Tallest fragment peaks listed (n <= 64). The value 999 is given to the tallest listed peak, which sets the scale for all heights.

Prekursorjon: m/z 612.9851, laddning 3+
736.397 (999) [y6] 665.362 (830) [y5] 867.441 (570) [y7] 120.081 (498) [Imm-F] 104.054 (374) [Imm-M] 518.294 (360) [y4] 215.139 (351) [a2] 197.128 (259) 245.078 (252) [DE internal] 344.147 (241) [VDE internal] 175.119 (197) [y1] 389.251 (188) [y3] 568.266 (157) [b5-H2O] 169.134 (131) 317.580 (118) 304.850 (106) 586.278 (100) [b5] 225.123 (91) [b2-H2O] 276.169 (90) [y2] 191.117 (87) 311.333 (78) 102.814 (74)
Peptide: ELVDEVATLMAFEITR (confident, 99%)
Formula: C81H133N19O27S
Precursor error: -0.2 ppm
Cleavages seen: 8 of 15
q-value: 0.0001
Protein: Uracil phosphoribosyltransferase (upp, P39149)
Position in protein: 31-46
Taxon: Bacillus subtilis
Precursor neutral mass: 1835.933 Da
Stretches of unproven order: E1-E5, V6-L9

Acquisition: Sample from Bacillus subtilis subsp. subtilis str. 168. Conditions of this sample: strain: 168. Protease: trypsin. Tandem mass spectra were obtained on Q Exactive.